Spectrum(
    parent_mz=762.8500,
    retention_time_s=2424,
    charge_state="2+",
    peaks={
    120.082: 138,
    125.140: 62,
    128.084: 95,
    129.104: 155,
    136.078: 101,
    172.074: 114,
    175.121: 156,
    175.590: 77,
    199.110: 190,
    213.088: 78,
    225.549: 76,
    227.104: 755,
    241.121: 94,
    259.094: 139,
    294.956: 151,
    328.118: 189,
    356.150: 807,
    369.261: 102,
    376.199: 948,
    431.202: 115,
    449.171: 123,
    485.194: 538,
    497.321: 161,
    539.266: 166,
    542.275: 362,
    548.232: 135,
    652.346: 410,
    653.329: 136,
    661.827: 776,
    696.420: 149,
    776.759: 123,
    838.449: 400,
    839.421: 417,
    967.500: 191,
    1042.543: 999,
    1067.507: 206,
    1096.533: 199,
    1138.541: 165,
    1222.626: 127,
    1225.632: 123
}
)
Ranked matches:
  SDPEEESVLYSNR, high
Elemental formula: C63H97N17O27
Bonds covered: 8 of 12
Source protein: Mitochondrial import receptor subunit TOM34 (TOMM34, Q15785)
Position in protein: 45-57
Measured neutral mass: 1523.685 Da
Order not fixed by the main ion series: S1-D2, P3-E4, S7-V8, S11-N12
Peak identities: [(136.078, "Y immonium"), (175.121, "y1"), (356.150, "internal PEE"), (376.199, "y3"), (485.194, "internal PEEE"), (539.266, "y4"), (652.346, "y5"), (661.827, "y11^2"), (838.449, "y7"), (967.500, "y8"), (1096.533, "y9")]

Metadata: Sample origin: Homo sapiens. Peptide fragmentation: HCD.